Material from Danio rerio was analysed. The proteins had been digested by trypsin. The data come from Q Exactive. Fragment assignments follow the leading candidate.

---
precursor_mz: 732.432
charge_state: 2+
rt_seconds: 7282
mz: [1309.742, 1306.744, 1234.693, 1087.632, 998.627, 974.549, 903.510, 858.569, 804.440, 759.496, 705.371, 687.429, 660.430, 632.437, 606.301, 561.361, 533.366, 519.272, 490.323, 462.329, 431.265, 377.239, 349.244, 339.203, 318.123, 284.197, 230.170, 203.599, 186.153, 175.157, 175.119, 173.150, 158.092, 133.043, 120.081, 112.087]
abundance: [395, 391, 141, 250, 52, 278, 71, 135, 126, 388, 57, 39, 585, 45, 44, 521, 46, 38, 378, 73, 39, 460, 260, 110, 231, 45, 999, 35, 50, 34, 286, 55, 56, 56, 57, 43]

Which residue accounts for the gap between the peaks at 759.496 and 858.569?
Observed difference: 99.073. Matching residue: valine (V). Residue mass: 99.068.

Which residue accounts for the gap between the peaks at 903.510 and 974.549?
That is a gap of 71.039, so it matches alanine (A) (residue mass 71.037).

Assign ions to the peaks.
175.119 = y(1), 519.272 = y(4), 606.301 = y(5), 705.371 = y(6), 804.440 = y(7), 903.510 = y(8), 974.549 = y(9), 1087.632 = y(10), 377.239 = b(1), 490.323 = b(2), 561.361 = b(3), 660.430 = b(4), 759.496 = b(5), 858.569 = b(6), 158.092 = y(1)-NH3, 318.123 = y(2)-NH3, 998.627 = b(8)-H2O, 349.244 = a(1), 462.329 = a(2), 533.366 = a(3), 632.437 = a(4), 284.197 = internal LAV, 112.087 = Imm-R-NH3, 120.081 = Imm-F, 133.043 = Imm-C(cam), 230.170 = intact tag

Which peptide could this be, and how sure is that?
[+229.1629]-FLAVVVSALC[+57.0215]R
Est. probability: 0.99